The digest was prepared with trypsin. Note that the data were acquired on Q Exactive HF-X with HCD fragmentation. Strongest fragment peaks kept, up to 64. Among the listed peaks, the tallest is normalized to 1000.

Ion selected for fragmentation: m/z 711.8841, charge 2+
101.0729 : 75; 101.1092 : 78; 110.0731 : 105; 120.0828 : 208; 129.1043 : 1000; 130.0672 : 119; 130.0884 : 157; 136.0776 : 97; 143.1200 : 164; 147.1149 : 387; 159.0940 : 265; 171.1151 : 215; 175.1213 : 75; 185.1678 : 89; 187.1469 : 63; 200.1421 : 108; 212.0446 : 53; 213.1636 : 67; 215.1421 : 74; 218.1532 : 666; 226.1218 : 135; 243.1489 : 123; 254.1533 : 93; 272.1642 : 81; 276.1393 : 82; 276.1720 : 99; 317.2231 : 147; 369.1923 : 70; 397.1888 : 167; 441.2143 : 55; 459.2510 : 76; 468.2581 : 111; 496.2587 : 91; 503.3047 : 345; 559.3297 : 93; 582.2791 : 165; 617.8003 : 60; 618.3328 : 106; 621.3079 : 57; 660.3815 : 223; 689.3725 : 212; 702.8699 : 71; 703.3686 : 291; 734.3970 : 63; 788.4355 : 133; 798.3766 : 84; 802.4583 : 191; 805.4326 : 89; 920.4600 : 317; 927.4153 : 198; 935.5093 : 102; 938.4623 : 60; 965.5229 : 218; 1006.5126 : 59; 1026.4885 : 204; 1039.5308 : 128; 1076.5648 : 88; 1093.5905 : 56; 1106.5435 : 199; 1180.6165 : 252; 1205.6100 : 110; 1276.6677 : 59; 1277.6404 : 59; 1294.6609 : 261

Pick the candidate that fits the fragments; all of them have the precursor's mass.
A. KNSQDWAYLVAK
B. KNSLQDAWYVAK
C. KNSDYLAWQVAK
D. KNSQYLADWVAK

D

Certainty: 99%
Fragment ions: y1 = 147.1149 | y2 = 218.1532 | y3 = 317.2231 | y4 = 503.3047 | y5 = 618.3328 | y6 = 689.3725 | y7 = 802.4583 | y8 = 965.5229 | y9 = 1093.5905 | y10 = 1180.6165 | y11 = 1294.6609 | b2 = 243.1489 | b5 = 621.3079 | b6 = 734.3970 | b7 = 805.4326 | b8 = 920.4600 | b9 = 1106.5435 | b10 = 1205.6100 | y1-H2O = 129.1043 | y1-NH3 = 130.0884 | y2-H2O = 200.1421 | y9-NH3 = 1076.5648 | y11-NH3 = 1277.6404 | b2-NH3 = 226.1218 | b4-NH3 = 441.2143 | a1 = 101.1092 | parent-NH3 2+ = 703.3686 | internal VA-CO = 143.1200 | internal VA = 171.1151 | imm. Q = 101.0729 | imm. Y = 136.0776 | imm. W = 159.0940